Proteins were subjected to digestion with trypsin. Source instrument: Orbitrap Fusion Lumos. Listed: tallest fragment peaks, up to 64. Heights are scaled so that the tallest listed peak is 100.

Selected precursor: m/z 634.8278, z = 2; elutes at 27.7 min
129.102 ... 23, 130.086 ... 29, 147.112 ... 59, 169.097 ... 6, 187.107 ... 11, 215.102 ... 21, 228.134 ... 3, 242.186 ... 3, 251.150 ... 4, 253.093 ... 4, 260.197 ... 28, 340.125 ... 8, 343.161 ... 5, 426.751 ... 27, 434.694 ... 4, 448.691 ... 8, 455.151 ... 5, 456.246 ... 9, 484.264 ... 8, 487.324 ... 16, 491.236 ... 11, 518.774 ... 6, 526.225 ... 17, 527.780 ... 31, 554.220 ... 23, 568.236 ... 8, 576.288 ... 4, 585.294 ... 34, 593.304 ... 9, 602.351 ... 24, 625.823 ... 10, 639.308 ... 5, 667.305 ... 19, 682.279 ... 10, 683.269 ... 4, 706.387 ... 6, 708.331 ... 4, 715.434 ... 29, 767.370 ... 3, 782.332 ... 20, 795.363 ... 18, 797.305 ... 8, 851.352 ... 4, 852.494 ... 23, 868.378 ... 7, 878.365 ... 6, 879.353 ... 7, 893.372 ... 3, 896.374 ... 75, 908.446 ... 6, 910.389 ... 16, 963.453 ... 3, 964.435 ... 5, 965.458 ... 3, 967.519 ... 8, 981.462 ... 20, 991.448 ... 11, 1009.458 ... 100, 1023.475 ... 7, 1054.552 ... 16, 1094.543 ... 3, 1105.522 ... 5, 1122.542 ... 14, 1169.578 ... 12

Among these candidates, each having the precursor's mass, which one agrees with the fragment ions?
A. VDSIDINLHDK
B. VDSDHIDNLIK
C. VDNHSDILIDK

B, which is VDSDHIDNLIK.

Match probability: 99%
Matched peaks: b9 (1009.46), b8 (896.37), y1 (147.11), y10++ (585.29), y9++ (527.78), y1-NH3 (130.09), y6 (715.43), y2 (260.20), y7++ (426.75), y5 (602.35), b5 (554.22), y1-H2O (129.10), y7 (852.49), b2 (215.10), a9 (981.46), b7 (782.33), b6 (667.31), a5 (526.23), y9 (1054.55), y4 (487.32), b10 (1122.54), y10 (1169.58), b9-H2O (991.45), a2 (187.11), prec-H2O++ (625.82), int IDNL (456.25), y8 (967.52), int SDH (340.13), y8++ (484.26), b8++ (448.69), a8 (868.38), b8-NH3 (879.35), b8-H2O (878.37), y9-H2O++ (518.77), int IDN (343.16), a6 (639.31), int DSDH (455.15), b10-NH3 (1105.52), y10-H2O++ (576.29), int DH (253.09), int HI (251.15), y2-H2O (242.19), a10 (1094.54), int NL (228.13)